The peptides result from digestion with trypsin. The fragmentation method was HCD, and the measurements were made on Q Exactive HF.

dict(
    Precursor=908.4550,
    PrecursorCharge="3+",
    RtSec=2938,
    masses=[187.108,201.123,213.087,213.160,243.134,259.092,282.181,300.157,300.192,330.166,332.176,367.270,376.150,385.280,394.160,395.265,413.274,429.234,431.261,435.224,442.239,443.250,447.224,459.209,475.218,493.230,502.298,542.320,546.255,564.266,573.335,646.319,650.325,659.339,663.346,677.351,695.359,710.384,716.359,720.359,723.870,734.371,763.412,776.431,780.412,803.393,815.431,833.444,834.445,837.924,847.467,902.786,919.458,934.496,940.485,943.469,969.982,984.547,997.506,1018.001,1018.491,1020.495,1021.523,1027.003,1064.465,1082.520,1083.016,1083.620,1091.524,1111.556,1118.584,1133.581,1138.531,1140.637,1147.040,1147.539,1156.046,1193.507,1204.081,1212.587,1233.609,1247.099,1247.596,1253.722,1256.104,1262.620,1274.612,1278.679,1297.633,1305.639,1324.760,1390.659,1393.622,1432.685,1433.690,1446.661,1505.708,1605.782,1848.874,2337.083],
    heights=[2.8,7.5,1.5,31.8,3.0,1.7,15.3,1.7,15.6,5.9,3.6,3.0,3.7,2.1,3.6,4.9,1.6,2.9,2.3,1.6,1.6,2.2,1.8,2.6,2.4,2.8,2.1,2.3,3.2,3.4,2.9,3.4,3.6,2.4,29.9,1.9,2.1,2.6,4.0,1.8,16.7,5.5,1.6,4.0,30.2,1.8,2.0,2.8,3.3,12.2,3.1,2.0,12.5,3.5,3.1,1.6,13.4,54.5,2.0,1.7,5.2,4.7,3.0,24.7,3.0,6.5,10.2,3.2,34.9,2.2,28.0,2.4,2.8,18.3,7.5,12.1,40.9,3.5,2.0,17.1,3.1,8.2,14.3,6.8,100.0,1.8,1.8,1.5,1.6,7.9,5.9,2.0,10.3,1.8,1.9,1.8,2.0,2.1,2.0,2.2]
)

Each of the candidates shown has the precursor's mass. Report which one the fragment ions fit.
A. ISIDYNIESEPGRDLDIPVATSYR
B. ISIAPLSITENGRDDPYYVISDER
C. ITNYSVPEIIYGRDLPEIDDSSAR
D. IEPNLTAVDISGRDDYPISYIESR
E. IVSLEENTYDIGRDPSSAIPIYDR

Chosen: E (IVSLEENTYDIGRDPSSAIPIYDR).

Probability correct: 99%
Fragment annotation: 187.11 (internal VS), 201.12 (internal SL), 213.09 (internal DP), 213.16 (b2), 243.13 (internal LE), 259.09 (internal EE), 282.18 (b3-H2O), 300.19 (b3), 330.17 (internal SLE), 332.18 (y5 2+), 385.28 (a4), 395.27 (b4-H2O), 413.27 (b4), 429.23 (internal VSLE), 442.24 (internal DIGR), 459.21 (internal SLEE), 493.23 (internal TYDI), 542.32 (b5), 646.32 (y5-NH3), 663.35 (y5), 695.36 (y12 2+), 723.87 (y13 2+), 776.43 (y6), 780.41 (y14 2+), 803.39 (b14 2+), 837.92 (y15 2+), 847.47 (y7), 902.79 (p-NH3 3+), 919.46 (y16 2+), 934.50 (y8), 969.98 (y17 2+), 1018.00 (y18-H2O 2+), 1018.49 (y18-NH3 2+), 1021.52 (y9), 1027.00 (y18 2+), 1082.52 (y19-H2O 2+), 1083.02 (y19-NH3 2+), 1091.52 (y19 2+), 1118.58 (y10), 1147.04 (y20-H2O 2+), 1147.54 (y20-NH3 2+), 1156.05 (y20 2+), 1204.08 (y21-NH3 2+), 1212.59 (y21 2+), 1233.61 (y11), 1247.10 (y22-H2O 2+), 1247.60 (y22-NH3 2+), 1256.10 (y22 2+), 1305.64 (y23 2+), 1605.78 (b14)